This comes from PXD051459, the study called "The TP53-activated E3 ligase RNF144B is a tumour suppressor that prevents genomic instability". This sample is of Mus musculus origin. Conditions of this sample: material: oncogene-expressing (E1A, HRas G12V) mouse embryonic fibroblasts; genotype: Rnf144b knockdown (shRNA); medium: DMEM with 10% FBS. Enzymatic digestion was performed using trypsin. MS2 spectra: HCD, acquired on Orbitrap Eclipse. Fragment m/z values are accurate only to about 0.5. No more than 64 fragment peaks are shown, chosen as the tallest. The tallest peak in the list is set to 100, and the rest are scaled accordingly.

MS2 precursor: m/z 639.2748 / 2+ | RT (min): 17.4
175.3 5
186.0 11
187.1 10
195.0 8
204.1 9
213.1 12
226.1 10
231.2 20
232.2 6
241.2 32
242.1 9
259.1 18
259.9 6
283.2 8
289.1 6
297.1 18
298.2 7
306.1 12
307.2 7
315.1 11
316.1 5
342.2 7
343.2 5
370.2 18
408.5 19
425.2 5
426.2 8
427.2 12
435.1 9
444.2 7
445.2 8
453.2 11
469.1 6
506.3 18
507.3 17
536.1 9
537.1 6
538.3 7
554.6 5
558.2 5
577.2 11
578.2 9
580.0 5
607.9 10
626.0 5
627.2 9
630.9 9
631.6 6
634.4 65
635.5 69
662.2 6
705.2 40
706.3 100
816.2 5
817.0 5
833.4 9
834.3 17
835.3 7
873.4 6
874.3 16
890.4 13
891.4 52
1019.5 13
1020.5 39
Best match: EEEGQAGAAEMR
ID confidence: 0.99
Intensity explained: 35% | From protein: CDK5 regulatory subunit-associated protein 3 (Cdk5rap3, Q99LM2) | Species: Mus musculus
Assignments: 175.3 y1 | 231.2 a2 | 241.2 b2-18 | 259.1 b2 | 289.1 y2-17 | 306.1 y2 | 370.2 b3-18 | 427.2 b4-18 | 435.1 y3 | 445.2 b4 | 506.3 y4 | 577.2 y5 | 627.2 b6-17 | 634.4 y6 | 705.2 y7 | 833.4 y8 | 873.4 y9-17 | 890.4 y9 | 1019.5 y10